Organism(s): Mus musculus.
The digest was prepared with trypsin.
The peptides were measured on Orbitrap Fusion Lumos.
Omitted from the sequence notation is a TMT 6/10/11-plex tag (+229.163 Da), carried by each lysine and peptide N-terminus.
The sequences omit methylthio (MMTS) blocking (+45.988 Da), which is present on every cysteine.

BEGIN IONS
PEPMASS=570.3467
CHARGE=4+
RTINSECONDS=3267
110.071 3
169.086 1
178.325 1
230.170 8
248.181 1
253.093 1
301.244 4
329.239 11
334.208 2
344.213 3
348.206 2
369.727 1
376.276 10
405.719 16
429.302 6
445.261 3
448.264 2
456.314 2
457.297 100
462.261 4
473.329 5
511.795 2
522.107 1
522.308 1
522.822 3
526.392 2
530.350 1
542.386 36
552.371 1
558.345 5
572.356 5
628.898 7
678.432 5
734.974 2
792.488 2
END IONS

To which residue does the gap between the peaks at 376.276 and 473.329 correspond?
Measured gap 97.053 versus residue mass 97.053: a match to proline (P).

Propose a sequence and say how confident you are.
1) SQIHDIVLVGGSTRIPK (confident, 99%)

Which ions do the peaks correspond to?
376.28	y1
473.33	y2
522.82	y8++
572.36	y9++
628.90	y10++
678.43	y11++
734.97	y12++
792.49	y13++
445.26	b2
558.35	b3
348.21	b4++
405.72	b5++
462.26	b6++
511.80	b7++
530.35	a3
110.07	immonium H
230.17	whole tag